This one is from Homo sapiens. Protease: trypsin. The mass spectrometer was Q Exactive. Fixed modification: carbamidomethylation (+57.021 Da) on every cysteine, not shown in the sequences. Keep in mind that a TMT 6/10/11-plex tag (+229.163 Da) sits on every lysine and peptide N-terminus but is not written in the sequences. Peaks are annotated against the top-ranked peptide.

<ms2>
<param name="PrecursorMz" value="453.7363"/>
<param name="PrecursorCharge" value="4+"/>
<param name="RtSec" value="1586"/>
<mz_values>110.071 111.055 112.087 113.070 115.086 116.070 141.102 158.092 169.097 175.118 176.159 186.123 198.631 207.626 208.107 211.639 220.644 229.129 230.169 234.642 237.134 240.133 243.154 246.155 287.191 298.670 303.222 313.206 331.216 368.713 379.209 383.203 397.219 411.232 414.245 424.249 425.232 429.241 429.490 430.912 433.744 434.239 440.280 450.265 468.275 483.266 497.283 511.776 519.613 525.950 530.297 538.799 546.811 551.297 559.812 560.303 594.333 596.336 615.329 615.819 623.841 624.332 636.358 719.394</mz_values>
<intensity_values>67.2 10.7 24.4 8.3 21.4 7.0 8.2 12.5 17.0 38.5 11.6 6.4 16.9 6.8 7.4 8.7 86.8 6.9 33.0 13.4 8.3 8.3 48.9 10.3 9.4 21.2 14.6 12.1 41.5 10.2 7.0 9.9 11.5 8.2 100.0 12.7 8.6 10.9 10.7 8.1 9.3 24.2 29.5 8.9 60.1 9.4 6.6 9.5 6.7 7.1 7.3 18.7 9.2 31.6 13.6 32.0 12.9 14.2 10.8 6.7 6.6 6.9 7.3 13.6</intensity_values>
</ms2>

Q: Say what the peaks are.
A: 110.071: imm(H), 112.087: imm(R-NH3), 141.102: int. PA-CO, 158.092: y1-NH3, 169.097: int. PA, 175.118: y1, 207.626: y4 2+, 229.129: y2-NH3, 230.169: whole tag, 234.642: b2 2+, 240.133: int. PAA, 246.155: y2, 298.670: b3 2+, 303.222: a1, 331.216: b1, 368.713: y7-H3PO4 2+, 383.203: int. PER, 397.219: y4-NH3, 411.232: b8 3+, 414.245: y4, 429.241: precursor-H3PO4 4+, 429.490: precursor-H3PO4 4+ iso1, 440.280: a2, 450.265: b2-H2O, 468.275: b2, 483.266: y5-H3PO4, 559.812: y10-H3PO4 2+, 596.336: b3, 623.841: y11-H3PO4 2+, 636.358: int. PERPR

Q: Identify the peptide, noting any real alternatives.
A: THQPERPRS[Phospho]PAAR - near certain

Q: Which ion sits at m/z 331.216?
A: The ion observed at m/z 331.216 is b1. It represents the first residue (T), charge 1+.

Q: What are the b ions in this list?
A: b1, b2, b3 and b8.